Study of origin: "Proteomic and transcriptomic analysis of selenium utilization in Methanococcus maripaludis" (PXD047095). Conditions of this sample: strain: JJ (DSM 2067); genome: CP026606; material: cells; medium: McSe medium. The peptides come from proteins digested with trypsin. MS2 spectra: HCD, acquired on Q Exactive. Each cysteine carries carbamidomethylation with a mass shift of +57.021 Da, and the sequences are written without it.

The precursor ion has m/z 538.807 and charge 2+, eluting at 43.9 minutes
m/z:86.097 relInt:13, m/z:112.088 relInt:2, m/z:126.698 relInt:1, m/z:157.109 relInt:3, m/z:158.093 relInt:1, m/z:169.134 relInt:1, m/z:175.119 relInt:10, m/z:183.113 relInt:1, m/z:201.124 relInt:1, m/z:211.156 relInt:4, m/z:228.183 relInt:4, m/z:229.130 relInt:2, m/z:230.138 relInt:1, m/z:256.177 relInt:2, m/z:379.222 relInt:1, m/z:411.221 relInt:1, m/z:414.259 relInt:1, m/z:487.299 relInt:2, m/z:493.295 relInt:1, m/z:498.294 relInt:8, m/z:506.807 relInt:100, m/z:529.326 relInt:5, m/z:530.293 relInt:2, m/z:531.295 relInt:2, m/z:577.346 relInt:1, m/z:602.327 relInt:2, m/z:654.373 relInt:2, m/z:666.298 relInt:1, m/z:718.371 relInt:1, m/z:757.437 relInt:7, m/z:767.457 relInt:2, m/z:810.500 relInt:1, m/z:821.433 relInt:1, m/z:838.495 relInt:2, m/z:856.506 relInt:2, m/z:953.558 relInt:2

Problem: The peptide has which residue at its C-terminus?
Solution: R, arginine.

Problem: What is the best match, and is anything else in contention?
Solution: RVPM[Oxidation]FAIAR
Conf.: 99%
Competing matches: none found

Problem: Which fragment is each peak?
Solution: L/I immonium 86.097 | R-NH3 immonium 112.088 | y1-H2O 157.109 | y1-NH3 158.093 | y1 175.119 | a2 228.183 | y2-NH3 229.130 | b2 256.177 | y7-CH4SO++ 379.222 | y7++ 411.221 | precursor-CH4SO++ 506.807 | precursor-NH3++ 530.293 | y5 577.346 | b6-CH4SO 654.373 | b6 718.371 | y7-CH4SO 757.437 | b7-CH4SO 767.457 | y7 821.433 | b8-CH4SO 838.495 | y8-CH4SO 856.506

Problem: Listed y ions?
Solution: y1, y5 and y7.